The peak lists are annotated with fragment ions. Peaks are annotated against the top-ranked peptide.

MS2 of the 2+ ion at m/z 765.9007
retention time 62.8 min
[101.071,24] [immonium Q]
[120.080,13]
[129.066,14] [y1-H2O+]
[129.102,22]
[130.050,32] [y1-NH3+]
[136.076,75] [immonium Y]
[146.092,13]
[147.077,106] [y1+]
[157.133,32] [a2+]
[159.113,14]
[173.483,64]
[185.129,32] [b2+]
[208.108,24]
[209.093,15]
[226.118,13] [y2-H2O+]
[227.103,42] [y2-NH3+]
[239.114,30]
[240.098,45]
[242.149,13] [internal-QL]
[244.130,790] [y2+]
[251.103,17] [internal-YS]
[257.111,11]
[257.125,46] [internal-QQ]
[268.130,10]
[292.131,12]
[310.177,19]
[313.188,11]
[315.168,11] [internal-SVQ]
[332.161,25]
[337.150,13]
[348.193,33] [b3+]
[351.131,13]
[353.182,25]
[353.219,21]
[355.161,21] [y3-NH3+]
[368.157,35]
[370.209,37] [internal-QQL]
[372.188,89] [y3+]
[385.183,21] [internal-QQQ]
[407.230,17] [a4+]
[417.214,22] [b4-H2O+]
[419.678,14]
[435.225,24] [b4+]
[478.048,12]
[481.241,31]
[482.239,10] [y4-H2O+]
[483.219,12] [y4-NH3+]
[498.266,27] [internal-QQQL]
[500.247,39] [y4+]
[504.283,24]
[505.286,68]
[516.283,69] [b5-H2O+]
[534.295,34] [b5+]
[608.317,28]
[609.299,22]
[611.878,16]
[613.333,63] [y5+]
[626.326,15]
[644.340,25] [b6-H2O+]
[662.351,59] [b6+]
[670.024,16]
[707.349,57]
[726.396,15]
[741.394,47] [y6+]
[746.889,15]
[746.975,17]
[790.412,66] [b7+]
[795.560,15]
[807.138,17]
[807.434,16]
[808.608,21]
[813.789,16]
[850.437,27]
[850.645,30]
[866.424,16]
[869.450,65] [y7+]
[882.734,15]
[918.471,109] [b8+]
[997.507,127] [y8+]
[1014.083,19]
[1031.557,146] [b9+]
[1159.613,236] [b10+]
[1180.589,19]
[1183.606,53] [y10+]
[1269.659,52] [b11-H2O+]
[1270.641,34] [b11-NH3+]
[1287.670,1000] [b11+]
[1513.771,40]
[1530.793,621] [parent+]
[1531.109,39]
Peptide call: ALYSVQQQLQQPQ
Conf.: confident
Formula: C67H107N19O22; Precursor mass error: +2.0 ppm; Bonds covered: 11 of 12; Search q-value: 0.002; Protein match: Cell division cycle and apoptosis regulator protein 1 (CCAR1, Q8IX12); Location: 90-102; Protein's organism: Homo sapiens

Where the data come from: organism=Homo sapiens. Experimental condition: run type: fraction series; strain: SK-N-MC expressing HLA-A*02:01; material: cells; health: Ewing sarcoma; treatment: untreated; extract: HLA class I peptides (bb7.2 immunoprecipitation); fraction: 6. Sample preparation did not include digestion with a protease. The peptides were measured on Orbitrap Fusion.